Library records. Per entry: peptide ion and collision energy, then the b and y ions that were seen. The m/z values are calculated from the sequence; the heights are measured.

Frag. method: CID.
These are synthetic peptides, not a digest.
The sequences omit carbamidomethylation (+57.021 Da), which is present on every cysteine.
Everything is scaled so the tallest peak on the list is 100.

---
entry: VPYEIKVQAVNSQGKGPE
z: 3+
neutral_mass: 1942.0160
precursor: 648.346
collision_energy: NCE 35
ions:
  197.128: 1  # b2+
  245.113: 3  # y2+
  302.135: 6  # y3+
  351.674: 1  # y7++
  360.192: 1  # b3+
  365.710: 1  # b6++
  408.696: 3  # y8++
  430.230: 2  # y4+
  458.230: 2  # y9++
  479.274: 1  # b8++
  487.251: 10  # y5+
  489.234: 3  # b4+
  493.749: 1  # y10++
  514.792: 4  # b9++
  557.778: 1  # y11++
  564.327: 8  # b10++
  602.318: 6  # b5+
  607.312: 2  # y12++
  615.310: 100  # y6+
  621.348: 4  # b11++
  664.864: 1  # b12++
  671.360: 4  # y13++
  702.342: 12  # y7+
  727.902: 10  # y14++
  728.893: 6  # b13++
  730.413: 3  # b6+
  757.404: 1  # b14++
  792.423: 13  # y15++
  816.385: 23  # y8+
  821.452: 12  # b15++
  829.482: 2  # b7+
  849.962: 7  # b16++
  873.955: 54  # y16++
  898.489: 2  # b17++
  915.453: 4  # y9+
  922.481: 14  # y17++
  957.540: 1  # b8+
  986.490: 3  # y10+
  1028.578: 3  # b9+
  1114.549: 1  # y11+
  1127.646: 3  # b10+
  1213.617: 1  # y12+
  1241.689: 1  # b11+
  1328.721: 1  # b12+
  1341.712: 1  # y13+
  1454.796: 1  # y14+
  1456.779: 1  # b13+

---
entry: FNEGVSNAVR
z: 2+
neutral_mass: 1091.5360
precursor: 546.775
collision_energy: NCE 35
ions:
  175.119: 16  # y1+
  262.119: 50  # b2+
  274.187: 14  # y2+
  323.188: 1  # y6++
  345.224: 12  # y3+
  351.698: 1  # y7++
  391.161: 37  # b3+
  416.220: 5  # y8++
  448.183: 8  # b4+
  459.267: 20  # y4+
  473.241: 12  # y9++
  546.299: 2  # y5+
  547.251: 1  # b5+
  634.283: 4  # b6+
  645.368: 26  # y6+
  702.389: 100  # y7+
  748.326: 2  # b7+
  819.363: 4  # b8+
  831.432: 94  # y8+
  918.432: 8  # b9+
  945.475: 5  # y9+

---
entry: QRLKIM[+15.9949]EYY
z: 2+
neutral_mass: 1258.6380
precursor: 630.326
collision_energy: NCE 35
ions:
  182.081: 2  # y1+
  263.677: 1  # b4++
  285.167: 13  # b2+
  320.219: 1  # b5++
  345.145: 18  # y2+
  393.736: 3  # b6++
  398.251: 12  # b3+
  431.704: 1  # y6++
  458.258: 14  # b7++
  474.187: 11  # y3+
  488.246: 1  # y7++
  526.346: 34  # b4+
  539.789: 100  # b8++
  566.297: 2  # y8++
  621.222: 68  # y4+
  639.430: 17  # b5+
  734.307: 6  # y5+
  786.465: 21  # b6+
  862.401: 4  # y6+
  915.508: 12  # b7+
  975.486: 8  # y7+
  1078.571: 1  # b8+
  1131.587: 1  # y8+

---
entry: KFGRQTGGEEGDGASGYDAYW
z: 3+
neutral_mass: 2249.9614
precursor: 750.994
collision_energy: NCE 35
ions:
  245.150: 1  # b4++
  276.171: 1  # b2+
  309.180: 1  # b5++
  333.192: 1  # b3+
  368.160: 4  # y2+
  388.214: 1  # b7++
  416.725: 1  # b8++
  439.198: 1  # y3+
  481.246: 1  # b9++
  489.293: 1  # b4+
  545.767: 1  # b10++
  554.225: 1  # y4+
  574.278: 1  # b11++
  617.352: 1  # b5+
  631.792: 2  # b12++
  660.302: 1  # b13++
  695.821: 4  # b14++
  717.288: 1  # y5+
  718.399: 1  # b6+
  739.337: 2  # b15++
  767.848: 1  # b16++
  774.309: 1  # y6+
  775.421: 1  # b7+
  832.442: 1  # b8+
  849.379: 4  # b17++
  861.341: 1  # y7+
  906.893: 5  # b18++
  932.378: 1  # y8+
  942.411: 37  # b19++
  959.896: 1  # y18++
  961.485: 1  # b9+
  988.406: 1  # y19++
  989.400: 1  # y9+
  1023.943: 100  # b20++
  1090.528: 1  # b10+
  1104.427: 1  # y10+
  1147.549: 1  # b11+
  1161.448: 1  # y11+
  1262.576: 1  # b12+
  1290.491: 1  # y12+
  1390.635: 1  # b14+
  1419.534: 1  # y13+
  1477.667: 1  # b15+
  1534.688: 1  # b16+
  1634.624: 1  # y16+

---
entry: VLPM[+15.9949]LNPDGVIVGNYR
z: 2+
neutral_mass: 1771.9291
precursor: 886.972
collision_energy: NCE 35
ions:
  310.213: 1  # b3+
  338.182: 1  # y2+
  439.248: 1  # y8++
  452.225: 1  # y3+
  457.248: 1  # b4+
  509.247: 7  # y4+
  545.288: 1  # y10++
  570.332: 2  # b5+
  602.309: 1  # y11++
  608.315: 5  # y5+
  684.375: 8  # b6+
  721.399: 5  # y6+
  732.369: 1  # y13++
  780.896: 100  # y14++
  781.428: 30  # b7+
  820.468: 1  # y7+
  837.438: 2  # y15++
  877.489: 4  # y8+
  896.455: 1  # b8+
  953.476: 1  # b9+
  992.516: 1  # y9+
  1052.544: 4  # b10+
  1089.569: 24  # y10+
  1165.629: 3  # b11+
  1203.612: 6  # y11+
  1264.697: 5  # b12+
  1316.696: 2  # y12+
  1321.718: 1  # b13+
  1435.761: 1  # b14+
  1463.731: 1  # y13+
  1560.784: 1  # y14+
  1598.825: 1  # b15+

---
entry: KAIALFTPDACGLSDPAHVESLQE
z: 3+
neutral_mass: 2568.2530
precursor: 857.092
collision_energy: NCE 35
ions:
  249.176: 1  # b5++
  276.119: 5  # y2+
  313.223: 1  # b3+
  373.234: 1  # b7++
  384.261: 1  # b4+
  389.203: 2  # y3+
  421.206: 1  # y7++
  476.235: 4  # y4+
  497.345: 4  # b5+
  505.251: 1  # y9++
  514.792: 1  # b10++
  562.765: 1  # y10++
  605.278: 1  # y5+
  606.281: 1  # y11++
  623.318: 3  # b12++
  644.413: 5  # b6+
  662.823: 2  # y12++
  679.860: 3  # b13++
  691.333: 2  # y13++
  704.346: 2  # y6+
  723.376: 5  # b14++
  745.461: 4  # b7+
  771.349: 4  # y14++
  780.890: 14  # b15++
  829.416: 5  # b16++
  841.405: 4  # y7+
  842.513: 5  # b8+
  864.381: 1  # y16++
  912.442: 3  # y8+
  933.464: 3  # b18++
  957.540: 3  # b9+
  963.431: 3  # y18++
  982.999: 7  # b19++
  1009.495: 7  # y9+
  1028.578: 2  # b10+
  1047.520: 47  # b20++
  1091.036: 31  # b21++
  1093.507: 6  # y20++
  1124.522: 6  # y10+
  1147.578: 100  # b22++
  1185.568: 1  # y22++
  1188.608: 2  # b11+
  1211.554: 19  # y11+
  1211.607: 19  # b23++
  1245.630: 1  # b12+
  1324.638: 1  # y12+
  1358.714: 1  # b13+
  1381.659: 1  # y13+
  1445.746: 1  # b14+
  1560.773: 1  # b15+